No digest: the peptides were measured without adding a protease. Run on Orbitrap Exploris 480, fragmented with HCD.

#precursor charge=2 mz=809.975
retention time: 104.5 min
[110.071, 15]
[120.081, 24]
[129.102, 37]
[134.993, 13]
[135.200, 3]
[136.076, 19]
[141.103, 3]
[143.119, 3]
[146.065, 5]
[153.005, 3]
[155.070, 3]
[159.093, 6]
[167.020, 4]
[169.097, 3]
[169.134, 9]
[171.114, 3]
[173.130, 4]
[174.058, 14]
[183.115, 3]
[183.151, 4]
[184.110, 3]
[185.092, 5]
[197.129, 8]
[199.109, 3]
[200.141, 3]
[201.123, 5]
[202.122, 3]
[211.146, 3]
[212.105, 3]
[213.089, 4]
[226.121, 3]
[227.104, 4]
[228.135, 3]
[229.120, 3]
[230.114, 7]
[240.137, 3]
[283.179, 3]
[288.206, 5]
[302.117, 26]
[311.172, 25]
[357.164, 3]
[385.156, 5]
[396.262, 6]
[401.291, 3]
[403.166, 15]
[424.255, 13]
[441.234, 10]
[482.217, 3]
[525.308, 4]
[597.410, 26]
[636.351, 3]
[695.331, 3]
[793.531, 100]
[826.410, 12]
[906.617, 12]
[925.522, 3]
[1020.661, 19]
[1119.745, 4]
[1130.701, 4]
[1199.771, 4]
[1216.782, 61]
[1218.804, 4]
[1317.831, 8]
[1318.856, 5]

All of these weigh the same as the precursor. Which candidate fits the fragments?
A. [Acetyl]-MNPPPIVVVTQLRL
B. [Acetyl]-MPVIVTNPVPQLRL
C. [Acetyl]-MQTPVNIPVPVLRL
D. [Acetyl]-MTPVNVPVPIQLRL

Candidate C, [Acetyl]-MQTPVNIPVPVLRL. Matches (b and y ions) = 4 for A, 3 for B, 12 for C and 3 for D.

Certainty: near certain, 99%
Fragment ions: a1 at 146.07 | internal-PV-CO at 169.13 | internal-TP-CO at 171.11 | b1 at 174.06 | internal-IP-CO at 183.15 | internal-PV at 197.13 | internal-TP at 199.11 | internal-NI-CO at 200.14 | internal-QT-CO at 202.12 | internal-IP at 211.15 | internal-QT-H2O at 212.11 | internal-NI at 228.14 | internal-QT at 230.11 | y2 at 288.21 | b2 at 302.12 | internal-PVN at 311.17 | b3-H2O at 385.16 | y3 at 401.29 | b3 at 403.17 | internal-PVNI at 424.26 | y5 at 597.41 | y7 at 793.53 | b7 at 826.41 | y8 at 906.62 | y9 at 1020.66 | y11 at 1216.78 | y12 at 1317.83